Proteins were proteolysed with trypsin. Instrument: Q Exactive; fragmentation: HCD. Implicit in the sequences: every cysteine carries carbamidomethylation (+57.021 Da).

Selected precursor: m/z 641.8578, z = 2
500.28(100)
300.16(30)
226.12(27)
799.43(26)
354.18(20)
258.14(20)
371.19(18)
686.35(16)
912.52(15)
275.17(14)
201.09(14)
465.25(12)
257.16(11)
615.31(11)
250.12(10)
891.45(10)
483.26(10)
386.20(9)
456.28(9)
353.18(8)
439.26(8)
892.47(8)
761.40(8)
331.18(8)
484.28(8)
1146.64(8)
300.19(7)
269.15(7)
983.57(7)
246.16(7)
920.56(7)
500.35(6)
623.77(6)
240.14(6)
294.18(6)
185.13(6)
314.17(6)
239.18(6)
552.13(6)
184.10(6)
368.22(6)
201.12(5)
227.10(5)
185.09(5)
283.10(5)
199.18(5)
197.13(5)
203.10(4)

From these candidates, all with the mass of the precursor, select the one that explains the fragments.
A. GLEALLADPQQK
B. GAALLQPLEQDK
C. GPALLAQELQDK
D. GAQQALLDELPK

A
Count of matched b and y ions: 10 for A, 0 for B, 1 for C and 0 for D.

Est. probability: 99%
Assignments: y4 = 500.28, b3 = 300.16, internal-PQ = 226.12, y7 = 799.43, internal-PQQ = 354.18, y2-NH3 = 258.14, b4 = 371.19, y6 = 686.35, y8 = 912.52, y2 = 275.17, internal-EA = 201.09, y2-H2O = 257.16, y5 = 615.31, y4-NH3 = 483.26, y3-NH3 = 386.20, a5 = 456.28, b4-H2O = 353.18, b5 = 484.28, y9 = 983.57, internal-AL = 185.13, internal-LEA = 314.17